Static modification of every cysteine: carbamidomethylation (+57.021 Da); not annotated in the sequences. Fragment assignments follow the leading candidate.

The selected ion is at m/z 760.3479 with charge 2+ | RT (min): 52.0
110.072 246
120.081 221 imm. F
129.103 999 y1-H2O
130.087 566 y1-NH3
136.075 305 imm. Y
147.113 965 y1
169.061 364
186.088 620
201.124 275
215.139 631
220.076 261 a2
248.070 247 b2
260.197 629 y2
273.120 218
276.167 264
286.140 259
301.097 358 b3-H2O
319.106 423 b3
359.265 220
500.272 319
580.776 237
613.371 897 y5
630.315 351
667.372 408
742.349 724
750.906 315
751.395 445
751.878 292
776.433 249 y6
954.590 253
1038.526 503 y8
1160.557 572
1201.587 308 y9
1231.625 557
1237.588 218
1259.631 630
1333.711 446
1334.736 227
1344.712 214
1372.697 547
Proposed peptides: {"CSAYDFYPQQIK": "99%"}
Monoisotopic mass: 1518.6813 Da | Precursor mass error: -0.0 ppm | Intensity explained: 41% | Protein match: H-2 class II histocompatibility antigen, E-S beta chain isoform X1 (mhc2d4b, A0A1L1QZR0) | Taxon: Danio rerio | Neutral mass: 1518.681 Da

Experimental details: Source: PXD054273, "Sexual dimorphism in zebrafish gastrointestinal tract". Species sampled: Danio rerio. Conditions of this sample: material: gastrointestinal tract. Protease for the digest: trypsin. Precursors were fragmented using HCD; instrument: Q Exactive HF.